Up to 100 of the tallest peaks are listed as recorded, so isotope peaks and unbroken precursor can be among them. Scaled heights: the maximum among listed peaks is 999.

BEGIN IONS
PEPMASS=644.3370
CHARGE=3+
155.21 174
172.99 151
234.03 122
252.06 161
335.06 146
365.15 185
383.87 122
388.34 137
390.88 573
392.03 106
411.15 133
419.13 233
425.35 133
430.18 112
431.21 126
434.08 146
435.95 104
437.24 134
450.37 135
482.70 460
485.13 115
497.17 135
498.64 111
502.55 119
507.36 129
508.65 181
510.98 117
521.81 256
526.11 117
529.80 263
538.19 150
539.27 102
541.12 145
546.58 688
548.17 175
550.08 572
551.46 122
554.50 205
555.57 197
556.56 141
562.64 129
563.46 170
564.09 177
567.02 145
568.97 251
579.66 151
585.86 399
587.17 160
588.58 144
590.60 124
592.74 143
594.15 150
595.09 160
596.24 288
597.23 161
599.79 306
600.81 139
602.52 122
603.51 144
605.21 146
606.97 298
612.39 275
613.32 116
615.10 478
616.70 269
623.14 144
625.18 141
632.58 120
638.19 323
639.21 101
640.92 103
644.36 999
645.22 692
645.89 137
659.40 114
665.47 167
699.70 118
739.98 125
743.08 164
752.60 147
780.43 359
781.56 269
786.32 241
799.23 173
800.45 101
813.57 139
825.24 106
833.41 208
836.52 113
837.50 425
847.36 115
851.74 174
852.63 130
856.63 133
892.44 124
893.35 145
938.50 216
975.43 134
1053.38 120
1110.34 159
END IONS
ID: AGVHAQQEATTGPGAHR[Label:13C(6)15N(4)]PK[Label:13C(6)15N(2)] [high, 99%]
Modified residues: a heavy SILAC label on R17 and a heavy SILAC label on K19; Elemental formula: C68[13C]12H129N23[15N]6O26; Calculated monoisotopic mass: 1929.9888 Da; Error: +0.2 ppm; Matched intensity: 13%; Cleavages seen: 8 of 18; Protein: Structure-specific endonuclease subunit SLX4 (SLX4, Q8IY92); Residues the ladder does not order: A1-V3, A5-A9, P13-R17
Ions assigned: 155.21 (y1) | 252.06 (y2) | 365.15 (b4) | 390.88 (y7++) | 497.17 (b10++) | 568.97 (y16+++) | 780.43 (y7) | 837.50 (y8) | 892.44 (b9) | 938.50 (y9)

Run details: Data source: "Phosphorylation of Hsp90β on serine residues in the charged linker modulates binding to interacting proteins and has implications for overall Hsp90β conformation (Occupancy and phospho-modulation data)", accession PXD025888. organism=Homo sapiens. MS used: Orbitrap Fusion. Fragment tolerance: 0.5 m/z.